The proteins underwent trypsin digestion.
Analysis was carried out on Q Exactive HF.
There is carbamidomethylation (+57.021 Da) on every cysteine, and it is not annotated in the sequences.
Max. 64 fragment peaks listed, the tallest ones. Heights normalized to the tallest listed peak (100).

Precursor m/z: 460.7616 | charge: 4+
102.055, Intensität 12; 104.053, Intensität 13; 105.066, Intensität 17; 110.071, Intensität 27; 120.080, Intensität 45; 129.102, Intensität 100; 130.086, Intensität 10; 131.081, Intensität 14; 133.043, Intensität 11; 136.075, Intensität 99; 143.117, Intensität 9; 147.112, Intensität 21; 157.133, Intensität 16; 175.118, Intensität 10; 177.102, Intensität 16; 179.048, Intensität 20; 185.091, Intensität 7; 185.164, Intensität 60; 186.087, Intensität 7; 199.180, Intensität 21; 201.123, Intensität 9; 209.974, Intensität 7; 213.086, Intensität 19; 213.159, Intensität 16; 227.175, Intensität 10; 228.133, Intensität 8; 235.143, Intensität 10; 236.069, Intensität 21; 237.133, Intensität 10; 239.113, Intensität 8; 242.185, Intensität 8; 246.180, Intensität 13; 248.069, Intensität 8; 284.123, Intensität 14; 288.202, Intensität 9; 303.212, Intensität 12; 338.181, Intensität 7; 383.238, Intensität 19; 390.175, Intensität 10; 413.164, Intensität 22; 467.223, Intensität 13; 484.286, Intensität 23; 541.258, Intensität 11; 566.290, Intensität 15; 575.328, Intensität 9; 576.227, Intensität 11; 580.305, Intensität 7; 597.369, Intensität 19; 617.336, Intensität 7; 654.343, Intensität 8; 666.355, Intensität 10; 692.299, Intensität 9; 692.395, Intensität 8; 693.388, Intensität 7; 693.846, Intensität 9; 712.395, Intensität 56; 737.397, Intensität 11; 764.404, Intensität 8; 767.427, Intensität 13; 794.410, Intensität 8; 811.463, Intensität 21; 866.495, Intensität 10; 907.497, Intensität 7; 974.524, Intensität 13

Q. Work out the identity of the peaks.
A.
102.055 immonium E
110.071 immonium H
129.102 y1-H2O
130.086 y1-NH3
136.075 immonium Y
147.112 y1
185.164 a2
213.159 b2
246.180 y2
284.123 internal PDA
338.181 internal THV
383.238 y3
413.164 internal PDAE
467.223 internal DLTH
484.286 y4
576.227 internal PDAEY
597.369 y5
693.846 y12 2+
712.395 y6
811.463 y7
866.495 b8
974.524 y8

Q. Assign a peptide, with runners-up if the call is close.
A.
#1 VLLKPDAEYVDLTHVK: 99%

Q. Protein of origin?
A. Protein phosphatase 1 regulatory subunit 7-like (LOC116304666, A0A6P8IW43, Actinia tenebrosa), residues 24 to 39.